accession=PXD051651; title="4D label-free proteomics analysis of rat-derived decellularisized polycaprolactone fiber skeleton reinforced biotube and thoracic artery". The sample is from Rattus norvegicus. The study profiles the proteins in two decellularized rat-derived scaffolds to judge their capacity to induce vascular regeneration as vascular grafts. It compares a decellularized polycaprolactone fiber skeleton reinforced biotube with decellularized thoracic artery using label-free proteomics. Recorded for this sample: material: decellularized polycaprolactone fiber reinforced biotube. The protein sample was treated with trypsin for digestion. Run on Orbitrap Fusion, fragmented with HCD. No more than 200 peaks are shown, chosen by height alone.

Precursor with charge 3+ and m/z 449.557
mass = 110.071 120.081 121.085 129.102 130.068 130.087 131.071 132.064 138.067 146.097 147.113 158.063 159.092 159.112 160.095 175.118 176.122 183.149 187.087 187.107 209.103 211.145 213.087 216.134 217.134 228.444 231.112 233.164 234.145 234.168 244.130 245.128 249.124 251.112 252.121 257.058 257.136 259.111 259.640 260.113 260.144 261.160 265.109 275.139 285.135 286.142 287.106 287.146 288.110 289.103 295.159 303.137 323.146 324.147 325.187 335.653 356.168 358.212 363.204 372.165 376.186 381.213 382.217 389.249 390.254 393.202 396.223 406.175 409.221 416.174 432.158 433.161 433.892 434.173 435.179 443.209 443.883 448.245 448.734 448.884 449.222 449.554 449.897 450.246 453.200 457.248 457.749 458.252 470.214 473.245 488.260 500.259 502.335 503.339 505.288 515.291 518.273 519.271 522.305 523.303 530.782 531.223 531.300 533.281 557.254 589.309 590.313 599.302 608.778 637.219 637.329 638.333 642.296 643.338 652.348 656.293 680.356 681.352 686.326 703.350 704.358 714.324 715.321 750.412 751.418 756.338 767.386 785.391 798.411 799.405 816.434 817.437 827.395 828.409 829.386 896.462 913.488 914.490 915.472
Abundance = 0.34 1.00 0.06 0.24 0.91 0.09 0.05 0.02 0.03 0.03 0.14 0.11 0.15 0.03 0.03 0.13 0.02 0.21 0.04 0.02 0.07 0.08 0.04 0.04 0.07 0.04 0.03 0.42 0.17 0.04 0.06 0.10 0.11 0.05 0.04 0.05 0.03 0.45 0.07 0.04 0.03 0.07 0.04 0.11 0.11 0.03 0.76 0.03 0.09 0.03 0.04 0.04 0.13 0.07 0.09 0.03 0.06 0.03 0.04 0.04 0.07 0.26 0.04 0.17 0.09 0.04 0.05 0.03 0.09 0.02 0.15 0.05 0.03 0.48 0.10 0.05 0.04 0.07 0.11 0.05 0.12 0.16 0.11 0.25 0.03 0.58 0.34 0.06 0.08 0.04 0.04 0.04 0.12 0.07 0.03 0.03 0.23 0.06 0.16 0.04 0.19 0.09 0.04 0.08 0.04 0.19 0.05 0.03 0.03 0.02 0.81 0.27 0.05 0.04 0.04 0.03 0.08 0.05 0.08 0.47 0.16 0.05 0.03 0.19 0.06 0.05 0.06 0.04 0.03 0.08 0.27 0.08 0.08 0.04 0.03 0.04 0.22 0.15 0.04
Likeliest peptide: [Delta:H(2)C(2)]-MEFPLNAHFSK
Chance of being right: 90%
Calculated monoisotopic mass: 1345.6489 Da
Intensity explained: 63%
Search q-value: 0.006
Fragment ions: y(1) = 147.113, y(2) = 234.145, y(3) = 381.213, y(4) = 518.273, y(4)++ = 259.640, y(5) = 589.309, y(5)++ = 295.159, y(6) = 703.350, y(7) = 816.434, y(8) = 913.488, y(8)++ = 457.248, y(9)++ = 530.782, b(1) = 158.063, b(2) = 287.106, b(3) = 434.173, b(4) = 531.223, b(7) = 829.386, y(1)-H2O = 129.102, y(1)-NH3 = 130.087, y(2)-H2O = 216.134, y(3)-H2O = 363.204, y(4)-H2O = 500.259, y(6)-NH3 = 686.326, y(7)-NH3 = 799.405, y(8)-NH3 = 896.462, a(1) = 130.068, a(2) = 259.111, a(3) = 406.175, precursor-NH3+++ = 443.883, precursor+++ = 449.554, internal PL-CO = 183.149, internal AH = 209.103, internal PL = 211.145, internal FP-CO = 217.134, internal FP = 245.128, internal HF = 285.135, internal NAH = 323.146, internal PLN = 325.187, internal FPL = 358.212, internal HFS = 372.165, internal PLNA = 396.223, internal NAHF = 470.214, internal PLNAH = 533.281, internal PLNAHF = 680.356, imm(H) = 110.071, imm(F) = 120.081, imm(F) iso1 = 121.085, a(1) iso1 = 131.071, a(2) iso1 = 260.113, y(4)++ iso1 = 260.144, internal HF iso1 = 286.142, b(2) iso1 = 288.110, y(3) iso1 = 382.217, b(3) iso1 = 435.179, y(8)++ iso1 = 457.749, y(8)++ iso2 = 458.252, y(5) iso1 = 590.313, y(6) iso1 = 704.358, y(7) iso1 = 817.437, y(8) iso1 = 914.490